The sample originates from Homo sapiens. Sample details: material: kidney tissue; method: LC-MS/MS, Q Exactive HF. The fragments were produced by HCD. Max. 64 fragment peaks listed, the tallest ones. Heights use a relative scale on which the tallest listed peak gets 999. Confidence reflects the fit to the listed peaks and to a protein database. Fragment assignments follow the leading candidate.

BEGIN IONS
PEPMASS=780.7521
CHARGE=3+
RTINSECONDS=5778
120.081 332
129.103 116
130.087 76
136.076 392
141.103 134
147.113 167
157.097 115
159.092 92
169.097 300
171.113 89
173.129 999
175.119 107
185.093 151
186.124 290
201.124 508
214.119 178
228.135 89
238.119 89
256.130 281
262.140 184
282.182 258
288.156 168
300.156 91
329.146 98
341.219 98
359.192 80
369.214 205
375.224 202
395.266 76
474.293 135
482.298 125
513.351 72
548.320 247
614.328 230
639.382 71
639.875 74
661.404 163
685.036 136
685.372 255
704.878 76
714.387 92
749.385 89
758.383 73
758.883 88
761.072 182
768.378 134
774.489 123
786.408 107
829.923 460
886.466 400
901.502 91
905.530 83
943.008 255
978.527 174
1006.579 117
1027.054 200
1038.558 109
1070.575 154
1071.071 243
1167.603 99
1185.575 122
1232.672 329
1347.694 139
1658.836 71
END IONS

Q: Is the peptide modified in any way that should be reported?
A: No, there is none to report.

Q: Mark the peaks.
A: 147.113 is y1; 262.140 is y2; 375.224 is y3; 474.293 is y4; 901.502 is y8; 1038.558 is y9; 1167.603 is y10; 704.878 is y12^2; 786.408 is y13^2; 1658.836 is y14; 829.923 is y14^2; 886.466 is y15^2; 943.008 is y16^2; 978.527 is y17^2; 1027.054 is y18^2; 685.036 is y18^3; 1070.575 is y19^2; 201.124 is b2; 288.156 is b3; 129.103 is y1-H2O; 130.087 is y1-NH3; 685.372 is y6-NH3; 173.129 is a2; 141.103 is internal PA-CO; 157.097 is internal SP-CO; 169.097 is internal PA; 185.093 is internal SP; 238.119 is internal SPA-H2O; 256.130 is internal SPA; 282.182 is internal PAL; 369.214 is internal ISPA; 395.266 is internal PALL; 482.298 is internal PALLS; 136.076 is Y immonium; 1071.071 is y19^2 M+1

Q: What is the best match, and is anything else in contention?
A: SISPALLSYLQEHAQEVVLDK
Estimated probability: 99%
Not ruled out: none in contention
Another precursor seems to contribute: NVDPETMLLPYLR (2+), giving 175.119 is y1; 214.119 is b2; 329.146 is b3; 548.320 is y4; 661.404 is y5; 774.489 is y6; 905.530 is y7; 1006.579 is y8; 1232.672 is y10; 1347.694 is y11